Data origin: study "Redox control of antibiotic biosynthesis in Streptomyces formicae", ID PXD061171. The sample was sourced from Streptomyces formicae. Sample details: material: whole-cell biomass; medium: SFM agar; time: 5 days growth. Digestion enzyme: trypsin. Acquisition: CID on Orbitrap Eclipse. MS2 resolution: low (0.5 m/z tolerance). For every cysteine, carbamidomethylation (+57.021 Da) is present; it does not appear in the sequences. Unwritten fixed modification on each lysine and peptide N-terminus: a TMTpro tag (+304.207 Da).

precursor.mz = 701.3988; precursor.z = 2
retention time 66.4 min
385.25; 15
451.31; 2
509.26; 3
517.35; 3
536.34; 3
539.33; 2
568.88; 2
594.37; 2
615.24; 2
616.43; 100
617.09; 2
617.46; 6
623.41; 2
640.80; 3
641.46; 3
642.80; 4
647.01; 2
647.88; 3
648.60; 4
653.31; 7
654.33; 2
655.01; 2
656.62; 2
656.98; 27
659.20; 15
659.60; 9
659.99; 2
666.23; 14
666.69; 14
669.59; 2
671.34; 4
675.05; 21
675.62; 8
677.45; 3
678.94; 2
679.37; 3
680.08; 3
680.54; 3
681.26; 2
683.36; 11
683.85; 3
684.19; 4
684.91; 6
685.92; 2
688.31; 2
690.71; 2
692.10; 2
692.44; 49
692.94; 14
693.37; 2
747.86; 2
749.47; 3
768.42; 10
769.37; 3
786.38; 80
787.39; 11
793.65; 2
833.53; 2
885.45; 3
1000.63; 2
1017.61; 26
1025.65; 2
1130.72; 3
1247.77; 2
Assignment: VIVPPNTEGTA
Estimated probability: 0.35
Not ruled out: none of these 0.65
Measured neutral mass: 1400.783 Da
Peak assignments:
mz,ion
616.43,b3
786.38,y8
692.44,parent-H2O^2
787.39,y8 13C
768.42,y8-H2O
671.34,y7-H2O
517.35,b2
885.45,y9
1025.65,b7